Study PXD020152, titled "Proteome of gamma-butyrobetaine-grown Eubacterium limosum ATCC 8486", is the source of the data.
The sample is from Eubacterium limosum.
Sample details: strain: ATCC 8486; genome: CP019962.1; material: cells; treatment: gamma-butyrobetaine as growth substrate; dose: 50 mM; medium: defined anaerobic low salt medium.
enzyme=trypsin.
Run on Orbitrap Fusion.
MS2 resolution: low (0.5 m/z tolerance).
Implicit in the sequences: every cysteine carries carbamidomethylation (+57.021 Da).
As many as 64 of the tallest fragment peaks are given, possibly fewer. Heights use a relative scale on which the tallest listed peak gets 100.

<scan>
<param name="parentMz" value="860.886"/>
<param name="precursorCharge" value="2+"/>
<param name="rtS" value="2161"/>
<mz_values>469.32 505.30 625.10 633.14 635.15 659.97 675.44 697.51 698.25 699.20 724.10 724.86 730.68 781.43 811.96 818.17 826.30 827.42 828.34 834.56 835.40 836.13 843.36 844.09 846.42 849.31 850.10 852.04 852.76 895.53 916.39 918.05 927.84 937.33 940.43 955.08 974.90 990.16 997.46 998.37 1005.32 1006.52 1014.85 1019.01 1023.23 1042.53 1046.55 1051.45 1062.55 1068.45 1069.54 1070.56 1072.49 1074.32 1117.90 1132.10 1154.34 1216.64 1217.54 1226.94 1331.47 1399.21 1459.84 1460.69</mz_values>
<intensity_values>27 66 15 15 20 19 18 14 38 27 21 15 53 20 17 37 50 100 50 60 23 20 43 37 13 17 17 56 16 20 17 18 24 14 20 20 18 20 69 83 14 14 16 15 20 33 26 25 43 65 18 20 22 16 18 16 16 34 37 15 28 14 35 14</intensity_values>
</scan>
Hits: {"TCEDFAGLETQFFR": "99%"}
Share of listed intensity explained: 37%
Cleavages seen: 7 of 13
Assigned peaks: y3 469.32, y5 698.25, y6 827.42, y7 940.43, y8 997.46, y9 1068.45, y12 1459.84, y12++ 730.68, b6 724.10, b7 781.43, b9 1023.23, y9-NH3 1051.45, b5-H2O 635.15, b9-H2O 1005.32, a5 625.10, precursor-H2O++ 852.04, y6 isotope 828.34, y9 isotope 1069.54, y12 isotope 1460.69